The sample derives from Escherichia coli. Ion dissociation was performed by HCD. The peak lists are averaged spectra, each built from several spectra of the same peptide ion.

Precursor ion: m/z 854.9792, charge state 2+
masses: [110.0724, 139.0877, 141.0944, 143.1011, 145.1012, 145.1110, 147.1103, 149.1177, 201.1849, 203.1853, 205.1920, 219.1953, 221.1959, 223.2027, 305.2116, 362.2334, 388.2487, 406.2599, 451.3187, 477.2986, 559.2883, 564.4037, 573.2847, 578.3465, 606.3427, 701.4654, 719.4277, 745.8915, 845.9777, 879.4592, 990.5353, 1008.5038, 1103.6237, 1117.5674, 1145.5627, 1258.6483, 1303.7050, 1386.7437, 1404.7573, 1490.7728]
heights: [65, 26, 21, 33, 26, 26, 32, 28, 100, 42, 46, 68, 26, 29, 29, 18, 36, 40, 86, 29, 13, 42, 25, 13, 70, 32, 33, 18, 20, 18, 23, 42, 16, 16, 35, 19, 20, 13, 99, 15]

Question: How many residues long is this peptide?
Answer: Residue count: 9.

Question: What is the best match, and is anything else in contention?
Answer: {"[iTRAQ8plex]-TAEIC[Carbamidomethyl]EHLK[iTRAQ8plex]": "99%"}

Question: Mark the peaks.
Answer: 110.0724 is H immonium | 305.2116 is tag ion | 406.2599 is b1 | 451.3187 is y1 | 477.2986 is b2 | 564.4037 is y2 | 573.2847 is b7++ | 578.3465 is a3 | 606.3427 is b3 | 701.4654 is y3 | 719.4277 is b4 | 845.9777 is parent-H2O++ | 879.4592 is b5 | 990.5353 is y5 | 1008.5038 is b6 | 1103.6237 is y6 | 1117.5674 is a7 | 1145.5627 is b7 | 1258.6483 is b8 | 1303.7050 is y8

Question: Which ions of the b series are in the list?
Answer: b1, b2, b3, b4, b5, b6, b7 and b8.